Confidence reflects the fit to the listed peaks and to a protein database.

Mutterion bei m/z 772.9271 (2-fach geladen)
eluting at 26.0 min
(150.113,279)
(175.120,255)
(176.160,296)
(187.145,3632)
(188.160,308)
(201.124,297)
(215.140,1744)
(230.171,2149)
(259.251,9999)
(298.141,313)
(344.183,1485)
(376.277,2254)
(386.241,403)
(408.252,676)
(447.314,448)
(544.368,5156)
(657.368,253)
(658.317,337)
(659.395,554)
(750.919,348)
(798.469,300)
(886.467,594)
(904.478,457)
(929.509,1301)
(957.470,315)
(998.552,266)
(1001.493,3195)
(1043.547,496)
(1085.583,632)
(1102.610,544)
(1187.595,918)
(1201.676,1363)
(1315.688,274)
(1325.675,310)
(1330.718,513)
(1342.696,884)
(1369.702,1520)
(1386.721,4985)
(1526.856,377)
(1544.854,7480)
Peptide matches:
1. TIEVSAERDPAK[TMT6plex], 0.99
PTMs: a TMT 6/10/11-plex tag on K12
Chemical formula: C63[13C]4H114N17[15N]O23
Precursor mass error: -0.8 ppm
Intensity explained: 56%
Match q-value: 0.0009
Measured neutral mass: 1543.840 Da
Residues whose order the peaks leave open: T1-I2, S5-R8
Peak labels:
- 187.15: a2
- 215.14: b2
- 230.17: whole tag
- 344.18: b3
- 376.28: y1
- 447.31: y2
- 544.37: y3
- 659.40: y4
- 798.47: y5-NH3
- 886.47: b8
- 998.55: y7-NH3
- 1001.49: b9
- 1085.58: y8-NH3
- 1102.61: y8
- 1201.68: y9
- 1330.72: y10
- 1544.85: prec

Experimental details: The sample comes from Bacillus subtilis PY79. Sample conditions: strain: PY79; material: mature spores; extract: high pH reversed-phase peptide fraction; fraction: 1. The peptides result from digestion with trypsin. The instrument in this experiment was Orbitrap Fusion.